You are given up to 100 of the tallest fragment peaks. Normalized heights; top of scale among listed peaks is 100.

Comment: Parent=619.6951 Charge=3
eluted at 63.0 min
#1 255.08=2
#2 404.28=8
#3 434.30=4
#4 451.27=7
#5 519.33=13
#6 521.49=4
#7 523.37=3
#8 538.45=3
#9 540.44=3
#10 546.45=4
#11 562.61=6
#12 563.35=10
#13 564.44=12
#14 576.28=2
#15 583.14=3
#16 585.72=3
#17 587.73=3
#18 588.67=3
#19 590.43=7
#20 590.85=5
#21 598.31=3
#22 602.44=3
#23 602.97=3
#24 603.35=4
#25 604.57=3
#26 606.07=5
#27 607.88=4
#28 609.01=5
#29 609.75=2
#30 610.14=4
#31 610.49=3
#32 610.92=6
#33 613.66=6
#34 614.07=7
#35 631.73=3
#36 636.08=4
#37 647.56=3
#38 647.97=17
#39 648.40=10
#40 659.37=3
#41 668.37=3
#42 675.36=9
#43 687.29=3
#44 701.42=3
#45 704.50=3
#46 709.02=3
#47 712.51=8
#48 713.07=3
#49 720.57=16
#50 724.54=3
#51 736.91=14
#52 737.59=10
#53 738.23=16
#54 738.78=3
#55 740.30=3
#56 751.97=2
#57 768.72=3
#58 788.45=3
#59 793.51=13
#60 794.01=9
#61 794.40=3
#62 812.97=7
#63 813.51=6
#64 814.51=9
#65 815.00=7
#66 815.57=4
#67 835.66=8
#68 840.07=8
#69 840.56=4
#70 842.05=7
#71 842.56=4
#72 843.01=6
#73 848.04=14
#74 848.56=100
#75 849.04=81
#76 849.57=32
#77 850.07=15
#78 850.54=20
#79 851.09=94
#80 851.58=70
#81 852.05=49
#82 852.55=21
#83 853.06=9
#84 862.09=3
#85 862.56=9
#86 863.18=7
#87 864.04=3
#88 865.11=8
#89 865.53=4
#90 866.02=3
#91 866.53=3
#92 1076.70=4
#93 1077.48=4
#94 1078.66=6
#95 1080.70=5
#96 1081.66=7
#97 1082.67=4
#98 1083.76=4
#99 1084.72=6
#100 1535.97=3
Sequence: [TMTpro]-EEYSNLK[TMTpro]LPR, good
Theoretical neutral mass: 1856.0653 Da
Precursor error: -1.0 ppm
Cleavages seen: 6 of 9
Observed mass: 1856.063 Da
Marked peaks:
y8^2: 647.97
y9^2: 712.51
b1: 434.30
b2: 563.35
b4: 813.51
b7^2: 736.91
b8^2: 793.51
b9^2: 842.05

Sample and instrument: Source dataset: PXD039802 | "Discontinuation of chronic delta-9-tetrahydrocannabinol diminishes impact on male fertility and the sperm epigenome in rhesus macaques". The sample derives from Macaca mulatta. Experimental condition: run type: fraction series; material: seminal fluid; mixed conditions: pre-THC, moderate THC, heavy THC and post-discontinuation samples plus pooled reference. Protease: trypsin. The instrument was Orbitrap Fusion. The fragment scans are low resolution (about ±0.5 m/z).